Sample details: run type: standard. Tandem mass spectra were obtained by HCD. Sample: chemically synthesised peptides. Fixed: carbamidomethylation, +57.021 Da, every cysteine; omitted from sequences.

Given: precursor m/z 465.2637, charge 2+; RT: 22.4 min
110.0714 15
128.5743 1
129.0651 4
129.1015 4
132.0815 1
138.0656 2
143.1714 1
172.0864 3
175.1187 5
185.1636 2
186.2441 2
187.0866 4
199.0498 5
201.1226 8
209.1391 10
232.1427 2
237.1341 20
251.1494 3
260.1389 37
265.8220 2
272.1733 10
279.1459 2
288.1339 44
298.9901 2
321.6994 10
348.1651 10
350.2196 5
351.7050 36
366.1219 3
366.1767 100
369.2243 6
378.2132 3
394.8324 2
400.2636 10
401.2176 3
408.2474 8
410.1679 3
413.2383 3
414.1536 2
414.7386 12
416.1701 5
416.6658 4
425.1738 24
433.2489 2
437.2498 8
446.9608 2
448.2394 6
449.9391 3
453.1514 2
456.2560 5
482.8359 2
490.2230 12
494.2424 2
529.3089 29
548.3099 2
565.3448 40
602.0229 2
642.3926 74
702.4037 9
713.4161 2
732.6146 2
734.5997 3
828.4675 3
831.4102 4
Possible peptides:
* TWIEKPR - 99%
Modifications: none | Molecular formula: C43H68N12O11 | Calculated mass: 928.5131 Da | Backbone bonds with an ion: 6 of 6 | Precursor neutral mass: 928.513 Da | Residues whose order the peaks leave open: none
Interpreted peaks: 175.1187 (y1) | 260.1389 (a2) | 272.1733 (y2) | 288.1339 (b2) | 321.6994 (y5++) | 400.2636 (y3) | 401.2176 (b3) | 414.7386 (y6++) | 456.2560 (p-H2O++) | 529.3089 (y4) | 642.3926 (y5) | 828.4675 (y6)